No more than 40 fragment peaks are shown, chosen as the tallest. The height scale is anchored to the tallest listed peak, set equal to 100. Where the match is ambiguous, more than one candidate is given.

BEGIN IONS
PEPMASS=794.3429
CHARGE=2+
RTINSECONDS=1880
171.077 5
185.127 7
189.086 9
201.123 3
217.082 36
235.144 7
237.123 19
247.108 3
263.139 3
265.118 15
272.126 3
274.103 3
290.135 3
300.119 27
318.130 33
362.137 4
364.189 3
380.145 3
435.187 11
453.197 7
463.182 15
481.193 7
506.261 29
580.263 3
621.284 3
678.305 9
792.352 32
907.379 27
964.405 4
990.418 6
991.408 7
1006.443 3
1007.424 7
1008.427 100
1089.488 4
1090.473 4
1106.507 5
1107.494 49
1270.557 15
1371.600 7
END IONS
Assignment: TDTYVTDNGDGTYR[Label:13C(6)15N(4)] - secure
Elemental formula: C59[13C]6H96N14[15N]4O28
Theoretical neutral mass: 1586.6724 Da
Intensity explained: 93%
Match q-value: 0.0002
Protein: Filamin-C (FLNC, Q14315)
Protein positions: 1300-1313
Organism: Homo sapiens
Ions assigned: 185.127 (y1 +R[Label:13C(6)15N(4)]); 506.261 (y4 +GTY); 621.284 (y5 +D); 678.305 (y6 +G); 792.352 (y7 +N); 907.379 (y8 +D); 1008.427 (y9 +T); 1107.494 (y10 +V); 1270.557 (y11 +Y); 1371.600 (y12 +T); 217.082 (b2 +TD); 318.130 (b3 +T); 481.193 (b4 +Y); 580.263 (b5 +V); 990.418 (y9-18); 991.408 (y9-17); 1089.488 (y10-18); 1090.473 (y10-17); 300.119 (b3-18); 463.182 (b4-18); 189.086 (a2); 290.135 (a3); 453.197 (a4); 201.123 (VT internal); 235.144 (YV-28 internal); 237.123 (TY-28 internal); 247.108 (TY-18 internal); 263.139 (YV internal); 265.118 (TY internal); 274.103 (DGT internal); 362.137 (DTY-18 internal); 364.189 (TYV internal); 380.145 (DTY internal)

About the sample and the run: The material is from Homo sapiens. Conditions of this sample: strain: HAP1; material: cells; dose: 5 µM; time: 4 hours; extract: diGly (ubiquitin remnant) peptide enrichment. Digestion protease: trypsin. The fragmentation method was HCD, and the measurements were made on Q Exactive Plus.